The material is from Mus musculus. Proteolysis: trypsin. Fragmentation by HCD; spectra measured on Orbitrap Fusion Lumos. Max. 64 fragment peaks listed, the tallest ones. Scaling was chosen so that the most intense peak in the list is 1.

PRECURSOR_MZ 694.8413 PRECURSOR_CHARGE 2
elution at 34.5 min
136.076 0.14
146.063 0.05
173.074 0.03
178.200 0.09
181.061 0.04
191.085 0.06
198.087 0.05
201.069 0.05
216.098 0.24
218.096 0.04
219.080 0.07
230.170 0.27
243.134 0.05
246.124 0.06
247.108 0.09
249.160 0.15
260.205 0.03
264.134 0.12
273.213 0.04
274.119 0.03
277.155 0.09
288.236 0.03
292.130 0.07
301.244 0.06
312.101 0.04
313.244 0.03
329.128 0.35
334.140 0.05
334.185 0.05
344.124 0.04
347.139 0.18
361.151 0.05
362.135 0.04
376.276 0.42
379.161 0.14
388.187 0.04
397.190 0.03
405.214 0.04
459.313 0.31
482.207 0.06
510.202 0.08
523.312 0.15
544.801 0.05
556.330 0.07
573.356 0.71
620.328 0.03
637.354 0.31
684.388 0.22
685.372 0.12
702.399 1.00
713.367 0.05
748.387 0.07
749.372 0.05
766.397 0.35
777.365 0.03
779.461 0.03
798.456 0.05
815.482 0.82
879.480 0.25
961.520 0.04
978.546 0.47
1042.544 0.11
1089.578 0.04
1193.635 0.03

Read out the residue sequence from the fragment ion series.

The neutral mass calculated from the precursor m/z 694.8413 and charge 2+ is 1387.668 Da.

y ladder, starting at 19.018 for water plus a proton, read from the C-terminus:
y1 376.276: +357.258 = K(+229.16)
y2 523.312: +147.036 = M(+15.99)
y3 637.354: +114.042 = N
y4 766.397: +129.043 = E
y5 879.480: +113.083 = L/I
y6 1042.544: +163.064 = Y
Last y ion to whole peptide (MH+): 346.13 = an unresolved gap

In the b series, reading runs from the N-terminus and begins at a proton (1.007):
b2 219.080: +218.073 = a gap that may be A + M(+15.99), or M + S (this step gives no order)
b3 347.139: +128.059 = Q
b4 510.202: +163.063 = Y

These steps get as far as [gap 218.073]QYLENM(ox)K(tmt), leaving the gaps open. Any L could be I.

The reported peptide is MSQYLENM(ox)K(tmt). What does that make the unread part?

MS accounts for the 218.073 gap (calc. 218.073).
Its calculated mass is 1387.668 Da, and the precursor gives 1387.668.

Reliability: 0.99
Annotated peaks: imm Y (136.076) | a2+ (191.085) | b2-H2O+ (201.069) | b2+ (219.080) | tag ion (230.170) | b3-H2O+ (329.128) | b3+ (347.139) | internal SQY-H2O (361.151) | y1+ (376.276) | internal SQY (379.161) | internal QYL (405.214) | y2-CH4SO+ (459.313) | a4+ (482.207) | b4+ (510.202) | y2+ (523.312) | y3-CH4SO+ (573.356) | y3-NH3+ (620.328) | y3+ (637.354) | y4-CH4SO+ (702.399) | y4-H2O+ (748.387) | y4-NH3+ (749.372) | y4+ (766.397) | y5-CH4SO+ (815.482) | y5+ (879.480) | y6-CH4SO+ (978.546) | y6+ (1042.544) | y8-CH4SO+ (1193.635)